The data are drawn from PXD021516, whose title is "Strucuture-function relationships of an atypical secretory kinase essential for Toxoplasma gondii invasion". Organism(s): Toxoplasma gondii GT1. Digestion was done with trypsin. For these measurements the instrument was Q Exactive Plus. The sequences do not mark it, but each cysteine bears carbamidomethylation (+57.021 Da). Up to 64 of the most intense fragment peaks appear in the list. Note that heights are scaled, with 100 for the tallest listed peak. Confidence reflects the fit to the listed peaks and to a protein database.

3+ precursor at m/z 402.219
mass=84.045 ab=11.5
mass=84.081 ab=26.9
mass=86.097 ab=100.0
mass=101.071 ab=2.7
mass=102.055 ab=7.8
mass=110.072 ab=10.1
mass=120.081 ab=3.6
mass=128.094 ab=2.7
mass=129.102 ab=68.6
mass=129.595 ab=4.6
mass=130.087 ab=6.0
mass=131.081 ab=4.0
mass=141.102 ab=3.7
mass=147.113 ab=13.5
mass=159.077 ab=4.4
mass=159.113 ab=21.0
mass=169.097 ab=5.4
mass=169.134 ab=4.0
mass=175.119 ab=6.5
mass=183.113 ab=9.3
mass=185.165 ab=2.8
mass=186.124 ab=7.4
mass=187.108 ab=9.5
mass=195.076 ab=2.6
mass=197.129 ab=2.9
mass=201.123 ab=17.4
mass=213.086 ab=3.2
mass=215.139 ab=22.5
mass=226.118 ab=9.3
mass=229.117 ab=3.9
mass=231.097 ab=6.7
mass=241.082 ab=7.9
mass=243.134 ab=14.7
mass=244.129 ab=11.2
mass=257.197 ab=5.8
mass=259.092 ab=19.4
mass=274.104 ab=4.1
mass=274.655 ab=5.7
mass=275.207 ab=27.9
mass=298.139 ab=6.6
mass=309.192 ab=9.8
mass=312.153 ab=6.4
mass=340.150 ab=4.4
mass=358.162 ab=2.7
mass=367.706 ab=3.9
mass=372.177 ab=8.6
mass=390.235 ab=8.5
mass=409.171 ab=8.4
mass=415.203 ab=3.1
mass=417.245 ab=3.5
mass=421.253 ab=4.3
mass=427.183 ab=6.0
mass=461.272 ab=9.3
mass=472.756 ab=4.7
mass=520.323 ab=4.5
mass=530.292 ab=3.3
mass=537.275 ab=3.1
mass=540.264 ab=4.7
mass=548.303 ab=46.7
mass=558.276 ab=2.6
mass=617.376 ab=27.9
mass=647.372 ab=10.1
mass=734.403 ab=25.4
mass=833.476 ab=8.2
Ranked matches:
1) IEEVSVSADKK, 0.99
Modified residues: none | Formula: C51H89N13O20 | Calculated mass: 1203.6347 Da | Share of listed intensity explained: 76% | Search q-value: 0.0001 | Source protein: HTH La-type RNA-binding domain-containing protein (TGGT1_268950, S7V5D6) | Position in protein: 239-249 | Taxon: Toxoplasma gondii | Precursor neutral mass: 1203.635 Da
Labelled peaks: y(1) = 147.113, y(2) = 275.207, y(3) = 390.235, y(4) = 461.272, y(5) = 548.303, y(5)++ = 274.655, y(6) = 647.372, y(7) = 734.403, y(7)++ = 367.706, y(8) = 833.476, b(2) = 243.134, b(3) = 372.177, b(5) = 558.276, y(1)-H2O = 129.102, y(1)-NH3 = 130.087, y(2)-H2O = 257.197, y(2)-NH3++ = 129.595, y(3)-NH3++ = 187.108, y(5)-H2O = 530.292, y(9)-H2O++ = 472.756, y(10)-H2O++ = 537.275, b(5)-H2O = 540.264, a(2) = 215.139, int SA-CO = 131.081, int SA = 159.077, int EV-CO = 201.123, int EV = 229.117, int EE-CO = 231.097, int EE-H2O = 241.082, int DK = 244.129, int EE = 259.092, int SAD = 274.104, int EEV-H2O = 340.150, int EEV = 358.162, imm. E-H2O = 84.045, imm. K-NH3 = 84.081, imm. L/I = 86.097, imm. E = 102.055